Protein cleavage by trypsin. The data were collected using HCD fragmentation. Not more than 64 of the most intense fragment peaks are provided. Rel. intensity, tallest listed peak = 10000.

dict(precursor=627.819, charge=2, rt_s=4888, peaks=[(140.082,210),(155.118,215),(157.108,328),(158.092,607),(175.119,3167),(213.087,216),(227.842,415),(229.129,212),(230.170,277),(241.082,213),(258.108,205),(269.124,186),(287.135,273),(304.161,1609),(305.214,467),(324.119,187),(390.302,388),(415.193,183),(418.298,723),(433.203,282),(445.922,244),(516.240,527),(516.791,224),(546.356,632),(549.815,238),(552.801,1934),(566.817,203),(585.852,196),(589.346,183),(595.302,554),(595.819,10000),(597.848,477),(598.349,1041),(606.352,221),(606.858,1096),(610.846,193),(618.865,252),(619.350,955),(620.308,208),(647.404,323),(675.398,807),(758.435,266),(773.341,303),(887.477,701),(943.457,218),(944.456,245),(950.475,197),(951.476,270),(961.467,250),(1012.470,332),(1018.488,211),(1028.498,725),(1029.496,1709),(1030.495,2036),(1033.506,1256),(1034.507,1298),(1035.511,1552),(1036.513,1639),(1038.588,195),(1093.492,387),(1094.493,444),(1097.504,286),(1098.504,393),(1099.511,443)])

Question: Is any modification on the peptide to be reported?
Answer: Yes, this peptide has a TMTpro tag on the N-terminus and oxidation on M4.

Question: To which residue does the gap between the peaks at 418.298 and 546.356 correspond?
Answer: Subtraction gives 128.058, which matches the residue mass of glutamine (Q) (128.059).

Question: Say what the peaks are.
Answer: 175.119 is y1; 304.161 is y2; 433.203 is y3; 418.298 is b1; 546.356 is b2; 675.398 is b3; 951.476 is b5; 157.108 is y1-H2O; 158.092 is y1-NH3; 287.135 is y2-NH3; 415.193 is y3-H2O; 516.240 is y4-CH4SO; 773.341 is y6-CH4SO; 758.435 is b4-CH4SO; 887.477 is b5-CH4SO; 390.302 is a1; 647.404 is a3; 595.819 is precursor-CH4SO 2+; 305.214 is intact tag

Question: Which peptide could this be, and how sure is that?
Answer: (tmtpro)-IQEM(ox)EER
Certainty: 0.99

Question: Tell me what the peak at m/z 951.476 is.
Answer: It is b5 at m/z 951.476: the first 5 residues (IQEME), charge 1+.

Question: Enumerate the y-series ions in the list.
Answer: y1, y2 and y3.

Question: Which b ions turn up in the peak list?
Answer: b1, b2, b3 and b5.